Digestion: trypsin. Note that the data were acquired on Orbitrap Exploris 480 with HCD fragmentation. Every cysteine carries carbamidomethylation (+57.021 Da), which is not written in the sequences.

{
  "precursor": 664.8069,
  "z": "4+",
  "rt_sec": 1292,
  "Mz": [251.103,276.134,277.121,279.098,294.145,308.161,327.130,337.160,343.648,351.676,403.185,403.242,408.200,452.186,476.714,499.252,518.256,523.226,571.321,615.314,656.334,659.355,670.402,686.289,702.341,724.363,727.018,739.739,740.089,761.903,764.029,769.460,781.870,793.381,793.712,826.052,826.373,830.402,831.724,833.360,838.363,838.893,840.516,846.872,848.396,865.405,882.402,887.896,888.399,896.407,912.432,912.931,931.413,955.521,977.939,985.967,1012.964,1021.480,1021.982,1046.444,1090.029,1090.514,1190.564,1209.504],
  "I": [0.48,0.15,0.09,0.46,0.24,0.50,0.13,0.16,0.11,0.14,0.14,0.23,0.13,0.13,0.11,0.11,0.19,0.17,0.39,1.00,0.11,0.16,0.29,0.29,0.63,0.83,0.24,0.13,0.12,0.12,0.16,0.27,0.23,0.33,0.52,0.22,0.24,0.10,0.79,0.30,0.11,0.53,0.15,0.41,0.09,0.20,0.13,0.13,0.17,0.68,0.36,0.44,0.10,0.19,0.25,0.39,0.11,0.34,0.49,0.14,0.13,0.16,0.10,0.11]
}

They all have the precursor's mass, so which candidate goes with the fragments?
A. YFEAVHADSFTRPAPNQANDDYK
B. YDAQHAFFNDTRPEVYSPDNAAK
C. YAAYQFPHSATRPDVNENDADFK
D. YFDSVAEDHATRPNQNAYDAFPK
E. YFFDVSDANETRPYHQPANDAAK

Which one? B, YDAQHAFFNDTRPEVYSPDNAAK. b and y ions that find a matching peak: 1 for A, 25 for B, 2 for C, 1 for D and 2 for E.

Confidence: 99%
Matched peaks:
ion	m/z
y6	615.31
y13++	724.36
y22+++	831.72
b15++	896.41
y7	702.34
y15++	838.89
y21+++ isotope	793.71
y6++	308.16
y18++ isotope	1021.98
a2	251.10
b2	279.10
y16++ isotope	912.93
b14++	846.87
y17++	985.97
y16++	912.43
y18++	1021.48
y21+++	793.38
b7	833.36
b6	686.29
b16++	977.94
y19+++	727.02
y14++	781.87
y8	865.41
y5	518.26
b15-NH3++ isotope	888.40
int. AQH	337.16
y7++	351.68
int. AQHA	408.20
y19++	1090.03
int. DAQH	452.19
int. PDN	327.13
b15-NH3++	887.90
y18-NH3++	1012.96
b6++	343.65
b14-NH3++	838.36
b10	1209.50
y11	1190.56